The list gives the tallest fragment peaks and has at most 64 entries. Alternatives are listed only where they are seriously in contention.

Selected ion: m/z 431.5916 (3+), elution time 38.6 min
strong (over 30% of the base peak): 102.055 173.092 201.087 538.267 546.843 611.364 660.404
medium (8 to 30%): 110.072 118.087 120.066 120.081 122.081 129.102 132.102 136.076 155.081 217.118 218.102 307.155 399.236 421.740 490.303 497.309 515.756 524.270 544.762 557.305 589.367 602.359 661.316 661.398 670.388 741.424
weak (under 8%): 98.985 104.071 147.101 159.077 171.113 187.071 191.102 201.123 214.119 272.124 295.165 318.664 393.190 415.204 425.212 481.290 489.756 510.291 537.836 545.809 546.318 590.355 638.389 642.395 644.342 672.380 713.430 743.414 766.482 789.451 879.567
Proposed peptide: AEVNLKKKSYL (firm)
Mods: none; Elemental formula: C59H101N15O17; Theoretical neutral mass: 1291.7500 Da; Explained intensity: 42%; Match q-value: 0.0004; Protein: Exosome complex component RRP43 (EXOSC8, Q96B26); Protein positions: 177-187; Order not fixed by the main ion series: K8-S9
Explained peaks:
ion	m/z
y1	132.102
y2	295.165
y4	510.291
y5	638.389
y6	766.482
y7	879.567
y8 2+	497.309
y9 2+	546.843
y10 2+	611.364
b2	201.087
y9-H2O 2+	537.836
y10-H2O 2+	602.359
a2	173.092
Imm-E	102.055
Imm-Y	136.076
Further peaks fit a co-eluting peptide: AEAVRTTL (2+), giving b3 272.124, y5 589.367, y6 660.404, y7 789.451

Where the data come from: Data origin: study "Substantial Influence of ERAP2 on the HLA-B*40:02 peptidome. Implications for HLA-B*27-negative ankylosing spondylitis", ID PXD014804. In terms of species, the sample is from Homo sapiens. Sample details: strain: HMy2.C1R transfected with HLA-B*40:02; material: B lymphoblastoid cells; extract: HLA class I-bound peptides (W6/32 immunoaffinity, acid elution). The samples were not digested with a protease. Mass spectrometer: Q Exactive. Fragmentation method: HCD.